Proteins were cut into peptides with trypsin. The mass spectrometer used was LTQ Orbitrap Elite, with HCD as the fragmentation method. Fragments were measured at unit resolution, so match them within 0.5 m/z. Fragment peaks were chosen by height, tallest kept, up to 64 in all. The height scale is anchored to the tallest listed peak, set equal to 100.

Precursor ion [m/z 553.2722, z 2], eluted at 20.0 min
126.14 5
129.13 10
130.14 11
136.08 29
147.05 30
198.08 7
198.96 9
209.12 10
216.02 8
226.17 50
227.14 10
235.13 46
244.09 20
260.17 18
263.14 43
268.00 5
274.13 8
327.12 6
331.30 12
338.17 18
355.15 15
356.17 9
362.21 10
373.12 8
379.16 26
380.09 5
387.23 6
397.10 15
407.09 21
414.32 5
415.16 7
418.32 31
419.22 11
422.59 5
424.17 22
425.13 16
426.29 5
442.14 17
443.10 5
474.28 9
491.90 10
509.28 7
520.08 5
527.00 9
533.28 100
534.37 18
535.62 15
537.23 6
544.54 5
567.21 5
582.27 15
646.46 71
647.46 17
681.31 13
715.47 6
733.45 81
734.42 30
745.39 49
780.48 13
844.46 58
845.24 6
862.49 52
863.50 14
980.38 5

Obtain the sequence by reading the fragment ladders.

The precursor's neutral mass is 1104.530 Da, given m/z 553.2722 and charge 2+.

y series, C-terminal end first, starting from the mass of water plus a proton (19.018):
y1 147.05: +128.03 = K/Q
y2 260.17: +113.12 = L/I
y3 331.30: +71.13 = A
y4 418.32: +87.02 = S
y5 533.28: +114.96 = D
y6 646.46: +113.18 = L/I
y7 733.45: +86.99 = S
y8 862.49: +129.04 = E
How far from the last y ion to MH+? 243.05 = a gap consistent with D + K/Q, or E + N, or G + W, or R + S

b series read N-terminus first; origin at a proton (1.007):
b2 244.09: +243.08 = a gap consistent with D + K/Q, or E + N, or G + W, or R + S
b3 373.12: +129.03 = E

So far the sequence reads [243.08 Da]ESLDSAL(K/Q), with masses in place of the unread parts. L stands for leucine or isoleucine, which have the same mass.

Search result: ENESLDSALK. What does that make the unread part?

243.08 = EN (calculated 243.086)
Peptide mass: 1104.530 Da (calculated).

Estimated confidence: firm, 99%
Marked peaks: 129.13 y1-H2O | 130.14 y1-NH3 | 147.05 y1 | 216.02 a2 | 226.17 b2-H2O | 244.09 b2 | 260.17 y2 | 331.30 y3 | 355.15 b3-H2O | 373.12 b3 | 418.32 y4 | 419.22 y4 iso1 | 442.14 b4-H2O | 533.28 y5 | 534.37 y5 iso1 | 646.46 y6 | 647.46 y6 iso1 | 715.47 y7-H2O | 733.45 y7 | 734.42 y7 iso1 | 862.49 y8 | 863.50 y8 iso1